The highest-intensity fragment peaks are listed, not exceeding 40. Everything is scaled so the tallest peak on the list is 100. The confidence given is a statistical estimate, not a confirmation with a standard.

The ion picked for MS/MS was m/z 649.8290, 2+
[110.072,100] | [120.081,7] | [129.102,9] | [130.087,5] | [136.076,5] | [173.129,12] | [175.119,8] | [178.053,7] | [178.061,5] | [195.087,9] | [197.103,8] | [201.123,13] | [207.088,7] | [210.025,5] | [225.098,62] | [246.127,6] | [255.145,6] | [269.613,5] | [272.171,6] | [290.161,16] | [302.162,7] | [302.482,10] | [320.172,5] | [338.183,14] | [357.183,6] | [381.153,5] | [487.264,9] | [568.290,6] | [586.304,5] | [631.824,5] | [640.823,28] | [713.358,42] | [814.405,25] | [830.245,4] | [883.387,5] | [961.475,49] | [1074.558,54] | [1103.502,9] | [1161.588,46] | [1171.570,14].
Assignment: HSIFTPETNPR
Conf.: 99%
Modifications: none
Calculated monoisotopic mass: 1297.6415 Da
Share of listed intensity explained: 80%
Backbone bonds with an ion: 8 of 10
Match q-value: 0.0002
Protein's organism: Homo sapiens
Stretches of unproven order: P6-E7, T8-N9
Assigned peaks: imm(H) (110.072), b2 (225.098), y9 (1074.558), y8 (961.475), y10 (1161.588), y6 (713.358), prec-H2O++ (640.823), y7 (814.405), b3 (338.183), int. SI (201.123), int. SI-CO (173.129), y4 (487.264), y1 (175.119), a2 (197.103), imm(F) (120.081), b2-H2O (207.088), y2 (272.171), b5-H2O (568.290), y2-NH3 (255.145), y6++ (357.183), b3-H2O (320.172), b5 (586.304)

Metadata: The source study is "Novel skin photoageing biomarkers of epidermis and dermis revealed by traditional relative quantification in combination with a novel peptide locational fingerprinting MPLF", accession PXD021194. The sample originates from Homo sapiens. Epidermis and dermis were separated with EDTA and homogenised in 8 M urea, digested with trypsin SMART beads, reduced, alkylated, extracted with ethyl acetate and desalted on R3 resin; CSH C18 nanoLC, Q Exactive HF, data-dependent acquisition. Sample conditions: material: skin epidermis. Cleavage enzyme: trypsin. The data were collected using HCD fragmentation.